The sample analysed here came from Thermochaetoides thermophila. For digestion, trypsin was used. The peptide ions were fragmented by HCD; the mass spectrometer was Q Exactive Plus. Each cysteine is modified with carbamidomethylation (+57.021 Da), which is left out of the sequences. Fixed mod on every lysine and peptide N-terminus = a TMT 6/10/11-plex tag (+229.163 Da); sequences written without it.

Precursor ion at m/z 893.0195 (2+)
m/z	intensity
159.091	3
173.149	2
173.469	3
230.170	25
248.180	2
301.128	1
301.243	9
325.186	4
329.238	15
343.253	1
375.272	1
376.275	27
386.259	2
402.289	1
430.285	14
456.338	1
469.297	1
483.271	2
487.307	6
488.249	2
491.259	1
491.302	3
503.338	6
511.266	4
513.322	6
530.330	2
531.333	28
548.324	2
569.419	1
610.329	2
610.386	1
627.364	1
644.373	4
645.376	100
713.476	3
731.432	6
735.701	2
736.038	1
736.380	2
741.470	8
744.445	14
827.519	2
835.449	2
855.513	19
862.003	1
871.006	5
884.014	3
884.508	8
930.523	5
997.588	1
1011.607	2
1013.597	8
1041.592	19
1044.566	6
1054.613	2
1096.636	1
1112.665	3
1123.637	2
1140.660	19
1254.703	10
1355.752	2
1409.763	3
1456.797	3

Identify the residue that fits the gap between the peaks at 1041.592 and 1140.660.
A gap of 99.068 fits valine (V), residue mass 99.068.

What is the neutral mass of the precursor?
Multiplying (m/z − 1.00728) by 2 gives a neutral mass of 1784.024 Da.

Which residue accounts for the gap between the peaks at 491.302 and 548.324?
Observed difference: 57.022. Matching residue: glycine (G). Residue mass: 57.021.

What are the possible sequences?
1. VTTPINWVPGDK (confident)

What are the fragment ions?
mz,ion
645.376,y4
531.333,b3
376.275,y1
230.170,intact tag
1140.660,b8
1041.592,b7
855.513,b6
329.238,b1
744.445,y5
430.285,b2
1254.703,y9
301.243,a1
741.470,b5
884.508,precursor-NH3++
1013.597,a7
1044.566,y7
513.322,b3-H2O
503.338,a3
930.523,y6
325.186,internal PIN
511.266,internal PINW
884.014,precursor-H2O++
713.476,a5
1456.797,y11
159.091,immonium W
1409.763,b11
491.302,y2
1112.665,a8
548.324,y3
827.519,a6
1123.637,b8-NH3
1355.752,y10
402.289,a2
627.364,y4-H2O
301.128,internal NW

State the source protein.
Putative mitochondrial peroxiredoxin prx1 protein (CTHT_0047710, G0SAT5, Chaetomium thermophilum), residues 179 to 190.